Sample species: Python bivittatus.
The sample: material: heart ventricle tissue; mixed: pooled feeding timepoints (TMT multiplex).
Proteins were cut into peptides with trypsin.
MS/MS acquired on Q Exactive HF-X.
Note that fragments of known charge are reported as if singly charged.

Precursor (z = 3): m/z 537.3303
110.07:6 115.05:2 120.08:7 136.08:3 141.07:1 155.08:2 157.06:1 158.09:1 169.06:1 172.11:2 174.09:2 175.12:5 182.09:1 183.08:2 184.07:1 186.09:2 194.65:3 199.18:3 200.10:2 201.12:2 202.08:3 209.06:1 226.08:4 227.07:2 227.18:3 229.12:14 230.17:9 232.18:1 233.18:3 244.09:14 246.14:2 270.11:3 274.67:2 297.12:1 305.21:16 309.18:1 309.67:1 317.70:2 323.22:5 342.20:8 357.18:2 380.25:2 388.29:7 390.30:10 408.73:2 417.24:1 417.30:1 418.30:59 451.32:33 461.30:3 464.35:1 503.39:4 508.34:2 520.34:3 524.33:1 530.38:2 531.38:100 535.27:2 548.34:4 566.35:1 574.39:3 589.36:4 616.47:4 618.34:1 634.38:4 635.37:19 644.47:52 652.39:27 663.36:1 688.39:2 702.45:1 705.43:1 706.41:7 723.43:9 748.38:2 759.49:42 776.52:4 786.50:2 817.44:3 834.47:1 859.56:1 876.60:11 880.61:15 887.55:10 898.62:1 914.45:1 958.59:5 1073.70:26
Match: (+304.21)-ILLDQANSK(+304.21) - confident, 99%
Chemical formula: C59[13C]14H126N14[15N]4O21; Error: -0.3 ppm; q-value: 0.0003; Species: Python bivittatus; Order not fixed by the main ion series: N7-S8
Peak labels: int AN-CO at 158.09, int QA-CO at 172.11, int NS-CO at 174.09, int NS-H2O at 184.07, int AN at 186.09, int LL-CO at 199.18, int QA at 200.10, int LD-CO at 201.12, int NS at 202.08, int LL at 227.18, int LD at 229.12, int DQ at 244.09, tag ion at 305.21, y3-H2O++ at 317.70, int LLD at 342.20, int LDQ at 357.18, a1+ at 390.30, y5-H2O++ at 417.24, b1+ at 418.30, y1+ at 451.32, a2+ at 503.39, y2-H2O+ at 520.34, b2+ at 531.38, a3+ at 616.47, y3-H2O+ at 634.38, y3-NH3+ at 635.37, b3+ at 644.47, y3+ at 652.39, y4-H2O+ at 705.43, y4-NH3+ at 706.41, y4+ at 723.43, b4+ at 759.49, y5-NH3+ at 834.47, a5+ at 859.56, b5+ at 887.55, b6+ at 958.59